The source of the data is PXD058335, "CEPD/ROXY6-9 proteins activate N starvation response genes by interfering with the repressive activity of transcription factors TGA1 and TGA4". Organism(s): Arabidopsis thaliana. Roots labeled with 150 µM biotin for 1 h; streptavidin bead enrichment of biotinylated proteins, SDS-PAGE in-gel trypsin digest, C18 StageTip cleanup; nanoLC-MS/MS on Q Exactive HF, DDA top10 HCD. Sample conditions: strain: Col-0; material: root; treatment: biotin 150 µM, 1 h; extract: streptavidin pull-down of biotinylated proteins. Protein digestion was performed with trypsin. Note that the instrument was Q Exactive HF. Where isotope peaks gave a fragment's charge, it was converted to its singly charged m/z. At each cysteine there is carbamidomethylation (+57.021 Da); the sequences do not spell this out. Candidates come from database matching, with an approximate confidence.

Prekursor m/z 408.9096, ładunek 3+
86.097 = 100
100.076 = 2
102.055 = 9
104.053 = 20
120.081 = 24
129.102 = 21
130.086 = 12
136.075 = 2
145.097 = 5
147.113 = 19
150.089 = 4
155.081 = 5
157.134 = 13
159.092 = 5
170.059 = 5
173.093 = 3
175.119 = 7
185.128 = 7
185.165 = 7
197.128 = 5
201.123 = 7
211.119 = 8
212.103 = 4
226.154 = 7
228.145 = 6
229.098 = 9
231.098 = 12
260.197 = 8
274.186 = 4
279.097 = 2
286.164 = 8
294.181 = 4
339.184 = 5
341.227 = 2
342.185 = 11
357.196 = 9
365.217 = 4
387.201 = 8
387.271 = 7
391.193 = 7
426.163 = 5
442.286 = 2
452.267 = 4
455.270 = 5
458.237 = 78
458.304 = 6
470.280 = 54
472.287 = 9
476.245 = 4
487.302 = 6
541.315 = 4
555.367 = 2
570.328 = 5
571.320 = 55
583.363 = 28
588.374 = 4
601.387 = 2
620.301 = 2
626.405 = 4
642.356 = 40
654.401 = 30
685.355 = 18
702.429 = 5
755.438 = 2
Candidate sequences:
- KPMILALARPD (confidence 0.99)
Molecular formula: C55H97N15O14S; Calculated mass: 1223.7060 Da; Error: +0.8 ppm; Intensity explained: 67%; Bond coverage: 8 of 10; Observed mass: 1223.707 Da; Termini: one end was not made by the enzyme
Peak labels:
- imm(L/I), 86.10
- imm(M), 104.05
- int(LA-CO), 157.13
- int(LA), 185.13
- b2, 226.15
- int(AR), 228.15
- int(PM), 229.10
- y2, 231.10
- y5(2+), 286.16
- b3-H2O, 339.18
- int(LAR), 341.23
- int(PMI), 342.19
- b3, 357.20
- y3, 387.20
- a4, 442.29
- b4-H2O, 452.27
- int(PMIL), 455.27
- y4, 458.24
- b4, 470.28
- a5, 555.37
- y5, 571.32
- b5, 583.36
- a6, 626.41
- y6, 642.36
- b6, 654.40
- y7, 755.44